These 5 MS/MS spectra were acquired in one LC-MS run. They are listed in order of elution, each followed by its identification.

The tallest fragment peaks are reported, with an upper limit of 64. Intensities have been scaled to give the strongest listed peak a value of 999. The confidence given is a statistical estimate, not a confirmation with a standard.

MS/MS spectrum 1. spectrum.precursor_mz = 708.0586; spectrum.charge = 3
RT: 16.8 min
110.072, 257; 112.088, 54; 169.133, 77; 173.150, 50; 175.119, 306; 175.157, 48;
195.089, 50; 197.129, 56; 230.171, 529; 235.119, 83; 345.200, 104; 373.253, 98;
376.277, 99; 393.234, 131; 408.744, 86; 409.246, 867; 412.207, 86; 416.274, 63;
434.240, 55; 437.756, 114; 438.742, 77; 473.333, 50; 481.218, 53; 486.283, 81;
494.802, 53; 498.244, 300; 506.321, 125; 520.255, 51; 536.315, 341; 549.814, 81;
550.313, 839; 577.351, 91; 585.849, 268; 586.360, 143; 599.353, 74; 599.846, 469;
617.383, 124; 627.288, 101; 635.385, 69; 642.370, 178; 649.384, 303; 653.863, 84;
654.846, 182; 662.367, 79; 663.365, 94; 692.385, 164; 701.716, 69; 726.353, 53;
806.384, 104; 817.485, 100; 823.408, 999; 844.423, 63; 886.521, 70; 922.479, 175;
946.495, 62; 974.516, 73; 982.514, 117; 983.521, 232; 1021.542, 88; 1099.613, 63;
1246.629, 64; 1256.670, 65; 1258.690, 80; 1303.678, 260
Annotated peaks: 110.072 [immonium H]; 112.088 [immonium R-17]; 169.133 [int(VP-28)]; 175.119 [y1]; 195.089 [int(GH)]; 197.129 [int(VP)]; 230.171 [whole tag]; 345.200 [b1]; 409.246 [b3^2]; 412.207 [y7^2]; 437.756 [b4^2]; 481.218 [y4-17]; 486.283 [b5^2]; 498.244 [y4]; 520.255 [int(PVEGH)]; 550.313 [b6^2]; 599.846 [b7^2]; 627.288 [y5]; 649.384 [b8^2]; 701.716 [parent-17^3]; 726.353 [y6]; 806.384 [y7-17]; 817.485 [b3]; 823.408 [y7]; 922.479 [y8]; 1021.542 [y9]; 1099.613 [b6]; 1303.678 [y12]
Peptide: [TMT6plex]-DK[TMT6plex]DGPQVVPVEGHER at M+2 0.99

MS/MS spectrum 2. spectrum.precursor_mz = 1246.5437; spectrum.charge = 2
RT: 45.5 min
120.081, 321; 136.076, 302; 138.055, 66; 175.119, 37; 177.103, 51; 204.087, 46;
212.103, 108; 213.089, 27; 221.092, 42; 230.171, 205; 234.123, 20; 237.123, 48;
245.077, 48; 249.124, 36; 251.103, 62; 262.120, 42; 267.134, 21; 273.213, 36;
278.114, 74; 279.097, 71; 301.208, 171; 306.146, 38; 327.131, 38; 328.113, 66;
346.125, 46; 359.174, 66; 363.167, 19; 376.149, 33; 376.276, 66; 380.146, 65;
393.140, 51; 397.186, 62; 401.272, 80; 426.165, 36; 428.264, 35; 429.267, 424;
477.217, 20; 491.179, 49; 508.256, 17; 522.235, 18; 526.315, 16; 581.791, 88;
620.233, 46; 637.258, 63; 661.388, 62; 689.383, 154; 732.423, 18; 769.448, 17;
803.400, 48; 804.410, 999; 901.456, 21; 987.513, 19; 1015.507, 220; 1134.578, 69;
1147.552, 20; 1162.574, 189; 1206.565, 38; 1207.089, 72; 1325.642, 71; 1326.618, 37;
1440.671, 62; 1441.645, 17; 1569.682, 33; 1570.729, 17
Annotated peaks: 120.081 [immonium F]; 136.076 [immonium Y]; 212.103 [int(PN)]; 213.089 [int(DP)]; 221.092 [int(YG)]; 230.171 [whole tag]; 234.123 [int(NF-28)]; 245.077 [int(DE)]; 249.124 [y2-18]; 251.103 [int(YD-28)]; 262.120 [int(NF)]; 267.134 [y2]; 273.213 [a1]; 278.114 [int(YGG)]; 279.097 [int(YD)]; 301.208 [b1]; 306.146 [y3-18]; 327.131 [int(DPN)]; 328.113 [int(DET-18)]; 346.125 [int(DET)]; 359.174 [int(PNF)]; 363.167 [y4-18]; 376.149 [int(PYD)]; 380.146 [int(TYD)]; 393.140 [int(DYGG)]; 401.272 [a2]; 426.165 [int(FYD)]; 429.267 [b2]; 522.235 [int(PNFY)]; 526.315 [b3]; 637.258 [int(PNFYD)]; 661.388 [a4]; 689.383 [b4]; 804.410 [b5]; 901.456 [b6]; 987.513 [a7]; 1015.507 [b7]; 1134.578 [a8]; 1162.574 [b8]; 1325.642 [b9]; 1440.671 [b10]
Peptide: [TMT6plex]-AQPYDPNFYDETYDYGGFT 0.99

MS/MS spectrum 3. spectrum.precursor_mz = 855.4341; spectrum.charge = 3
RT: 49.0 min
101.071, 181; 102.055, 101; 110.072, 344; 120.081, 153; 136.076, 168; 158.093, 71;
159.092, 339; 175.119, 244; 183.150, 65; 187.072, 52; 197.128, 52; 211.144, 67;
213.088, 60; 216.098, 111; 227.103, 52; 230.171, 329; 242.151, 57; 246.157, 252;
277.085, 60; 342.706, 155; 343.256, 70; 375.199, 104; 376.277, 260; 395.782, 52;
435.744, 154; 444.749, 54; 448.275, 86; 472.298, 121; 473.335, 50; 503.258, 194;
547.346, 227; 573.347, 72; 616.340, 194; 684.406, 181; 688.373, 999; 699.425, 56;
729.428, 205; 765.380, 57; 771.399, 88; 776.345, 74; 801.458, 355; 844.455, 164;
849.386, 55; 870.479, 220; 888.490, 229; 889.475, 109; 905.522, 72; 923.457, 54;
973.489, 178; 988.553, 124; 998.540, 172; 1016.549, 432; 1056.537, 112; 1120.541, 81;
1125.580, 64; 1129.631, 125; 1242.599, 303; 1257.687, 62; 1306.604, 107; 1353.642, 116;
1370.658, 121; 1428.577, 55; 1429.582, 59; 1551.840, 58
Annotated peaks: 101.071 [immonium Q]; 102.055 [immonium E]; 158.093 [y1-17]; 175.119 [y1]; 187.072 [int(GE)]; 216.098 [int(SQ)]; 230.171 [whole tag]; 242.151 [int(QI)]; 246.157 [y2]; 277.085 [int(EM[Oxidation])]; 343.256 [b1]; 375.199 [y3]; 472.298 [b2]; 503.258 [y4]; 573.347 [b3]; 616.340 [y5]; 688.373 [b4]; 729.428 [y6]; 801.458 [b5]; 844.455 [y7]; 870.479 [b6-18]; 888.490 [b6]; 973.489 [y8]; 988.553 [a7]; 998.540 [b7-18]; 1016.549 [b7]; 1056.537 [y9-64]; 1120.541 [y9]; 1129.631 [b8]; 1242.599 [y11-64]; 1257.687 [b9]; 1306.604 [y11]; 1370.658 [y12-64]
Peptide: [TMT6plex]-LETDISQIQGEM[Oxidation]EDIIQEAR at M+1 0.99

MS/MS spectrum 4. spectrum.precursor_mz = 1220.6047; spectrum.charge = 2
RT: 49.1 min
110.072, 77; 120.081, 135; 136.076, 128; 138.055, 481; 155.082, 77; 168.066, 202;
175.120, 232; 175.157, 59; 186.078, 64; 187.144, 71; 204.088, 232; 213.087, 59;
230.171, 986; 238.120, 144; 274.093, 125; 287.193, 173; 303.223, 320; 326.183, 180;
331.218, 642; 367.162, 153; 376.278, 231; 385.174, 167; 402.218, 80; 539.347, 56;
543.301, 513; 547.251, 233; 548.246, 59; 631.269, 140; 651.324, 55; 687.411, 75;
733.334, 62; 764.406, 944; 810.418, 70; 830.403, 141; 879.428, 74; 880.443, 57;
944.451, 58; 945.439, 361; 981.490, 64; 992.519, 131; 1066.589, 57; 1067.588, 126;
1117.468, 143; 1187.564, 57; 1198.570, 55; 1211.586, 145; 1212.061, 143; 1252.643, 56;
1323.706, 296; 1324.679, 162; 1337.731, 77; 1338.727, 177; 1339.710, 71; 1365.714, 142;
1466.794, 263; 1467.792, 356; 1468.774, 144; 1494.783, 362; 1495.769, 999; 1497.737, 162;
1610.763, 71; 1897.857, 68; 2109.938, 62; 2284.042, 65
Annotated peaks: 120.081 [immonium F]; 175.120 [y1]; 213.087 [int(PD)]; 230.171 [whole tag]; 303.223 [a1]; 331.218 [b1]; 543.301 [b3]; 651.324 [y6]; 764.406 [y7]; 830.403 [b6]; 879.428 [y8]; 945.439 [b7]; 992.519 [y9]; 1117.468 [b9]; 1211.586 [parent-18^2]; 1212.061 [parent-17^2]; 1323.706 [y12]; 1495.769 [y14]; 1610.763 [y15]; 1897.857 [y18]; 2109.938 [y20]
Peptide: [TMT6plex]-TPDGTEN[Deamidated]GDFLALDLGGTNFR 0.99

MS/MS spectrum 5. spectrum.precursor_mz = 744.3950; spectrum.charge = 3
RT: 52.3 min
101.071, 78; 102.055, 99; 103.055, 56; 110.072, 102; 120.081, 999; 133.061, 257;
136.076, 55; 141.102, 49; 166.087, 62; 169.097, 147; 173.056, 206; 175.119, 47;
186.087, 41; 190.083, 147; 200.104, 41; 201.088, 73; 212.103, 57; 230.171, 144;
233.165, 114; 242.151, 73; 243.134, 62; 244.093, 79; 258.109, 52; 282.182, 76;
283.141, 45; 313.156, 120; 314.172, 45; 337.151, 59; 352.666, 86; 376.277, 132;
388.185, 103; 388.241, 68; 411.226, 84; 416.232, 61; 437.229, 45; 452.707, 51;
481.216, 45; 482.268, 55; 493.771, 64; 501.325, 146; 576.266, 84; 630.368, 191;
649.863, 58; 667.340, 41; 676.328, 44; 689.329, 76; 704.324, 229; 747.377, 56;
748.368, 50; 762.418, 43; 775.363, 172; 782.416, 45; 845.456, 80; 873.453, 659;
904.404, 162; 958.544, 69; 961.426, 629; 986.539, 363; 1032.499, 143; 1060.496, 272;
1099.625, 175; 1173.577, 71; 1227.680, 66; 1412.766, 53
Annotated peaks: 101.071 [immonium Q]; 102.055 [immonium E]; 120.081 [immonium F]; 133.061 [y1]; 173.056 [y2-17]; 186.087 [int(AN)]; 190.083 [y2]; 201.088 [int(EA)]; 212.103 [int(NP)]; 230.171 [whole tag]; 242.151 [int(QI)]; 243.134 [int(LE)]; 244.093 [int(DQ)]; 283.141 [int(ANP)]; 314.172 [int(LEA)]; 337.151 [y3]; 388.241 [b2]; 501.325 [b3]; 630.368 [b4]; 845.456 [a6]; 873.453 [b6]; 958.544 [a7]; 986.539 [b7]; 1099.625 [b8]
Peptide: [TMT6plex]-GTLEDQIISANPLLEAFGN 0.99

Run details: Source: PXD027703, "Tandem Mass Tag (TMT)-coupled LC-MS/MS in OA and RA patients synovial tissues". The sample material stems from Homo sapiens. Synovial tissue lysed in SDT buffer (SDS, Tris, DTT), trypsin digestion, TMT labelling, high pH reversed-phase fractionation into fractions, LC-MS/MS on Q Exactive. enzyme=trypsin. Spectra were recorded on Q Exactive using HCD fragmentation.